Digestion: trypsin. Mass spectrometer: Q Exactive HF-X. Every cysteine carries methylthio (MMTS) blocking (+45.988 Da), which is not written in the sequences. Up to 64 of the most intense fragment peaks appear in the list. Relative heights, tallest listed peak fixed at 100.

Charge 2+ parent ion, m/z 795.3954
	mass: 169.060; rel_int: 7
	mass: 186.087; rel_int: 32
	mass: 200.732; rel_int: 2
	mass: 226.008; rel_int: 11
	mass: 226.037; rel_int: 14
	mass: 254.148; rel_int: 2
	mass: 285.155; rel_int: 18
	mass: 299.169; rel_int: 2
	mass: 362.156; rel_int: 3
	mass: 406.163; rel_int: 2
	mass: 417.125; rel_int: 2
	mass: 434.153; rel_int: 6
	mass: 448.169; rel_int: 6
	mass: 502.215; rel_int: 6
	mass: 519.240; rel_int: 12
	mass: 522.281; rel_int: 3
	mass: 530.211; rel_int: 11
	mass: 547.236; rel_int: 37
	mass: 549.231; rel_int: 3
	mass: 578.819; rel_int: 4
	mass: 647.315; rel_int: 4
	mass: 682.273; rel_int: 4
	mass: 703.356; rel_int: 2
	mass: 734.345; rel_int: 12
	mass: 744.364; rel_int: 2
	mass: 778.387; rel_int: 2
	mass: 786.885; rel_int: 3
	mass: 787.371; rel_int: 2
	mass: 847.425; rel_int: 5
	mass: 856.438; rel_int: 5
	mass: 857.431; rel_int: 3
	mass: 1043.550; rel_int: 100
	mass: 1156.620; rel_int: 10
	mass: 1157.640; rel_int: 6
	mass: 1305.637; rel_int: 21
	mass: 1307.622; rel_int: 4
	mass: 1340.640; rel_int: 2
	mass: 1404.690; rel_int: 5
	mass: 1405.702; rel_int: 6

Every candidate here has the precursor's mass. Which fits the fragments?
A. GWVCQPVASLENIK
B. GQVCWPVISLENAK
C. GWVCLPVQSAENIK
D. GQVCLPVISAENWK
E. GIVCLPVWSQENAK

Answer: D (GQVCLPVISAENWK).

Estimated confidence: 0.99
Identified fragments: 647.315 (y5) | 734.345 (y6) | 847.425 (y7) | 1043.550 (y9) | 522.281 (y9 2+) | 1156.620 (y10) | 578.819 (y10 2+) | 1305.637 (y11) | 1404.690 (y12) | 186.087 (b2) | 285.155 (b3) | 434.153 (b4) | 547.236 (b5) | 856.438 (b8) | 169.060 (b2-NH3) | 417.125 (b4-NH3) | 530.211 (b5-NH3) | 519.240 (a5) | 786.885 (prec-NH3 2+) | 362.156 (int. VCL) | 1405.702 (y12 isotope)